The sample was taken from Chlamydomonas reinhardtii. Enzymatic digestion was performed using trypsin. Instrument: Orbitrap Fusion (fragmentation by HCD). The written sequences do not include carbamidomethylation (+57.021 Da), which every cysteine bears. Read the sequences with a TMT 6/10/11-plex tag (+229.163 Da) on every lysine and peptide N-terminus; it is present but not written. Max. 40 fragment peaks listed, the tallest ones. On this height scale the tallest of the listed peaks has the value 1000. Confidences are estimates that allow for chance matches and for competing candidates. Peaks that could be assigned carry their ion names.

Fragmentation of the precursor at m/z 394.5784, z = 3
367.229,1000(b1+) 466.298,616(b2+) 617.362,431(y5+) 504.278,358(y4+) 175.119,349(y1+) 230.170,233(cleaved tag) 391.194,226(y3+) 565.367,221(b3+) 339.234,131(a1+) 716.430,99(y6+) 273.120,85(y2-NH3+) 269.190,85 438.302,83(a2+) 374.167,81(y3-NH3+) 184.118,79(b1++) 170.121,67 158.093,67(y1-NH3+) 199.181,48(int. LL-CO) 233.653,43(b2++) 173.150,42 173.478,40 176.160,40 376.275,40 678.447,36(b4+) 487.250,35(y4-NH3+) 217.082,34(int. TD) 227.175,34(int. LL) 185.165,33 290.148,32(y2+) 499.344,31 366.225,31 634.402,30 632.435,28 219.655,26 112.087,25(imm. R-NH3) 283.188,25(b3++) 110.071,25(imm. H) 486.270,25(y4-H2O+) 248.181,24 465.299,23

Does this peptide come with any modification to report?
The answer is no.

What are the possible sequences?
HVVLLTDR
Chance of being right: 0.99
Next best: n/a

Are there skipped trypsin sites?
No, none.

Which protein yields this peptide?
Uncharacterized protein (CHLRE_03g211745v5, A0A2K3DZZ3), residues 137 to 144.

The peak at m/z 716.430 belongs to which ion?
It is y6+ at m/z 716.430: the last 6 residues (VLLTDR), charge 1+.

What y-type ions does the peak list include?
y1, y2, y3, y4, y5 and y6.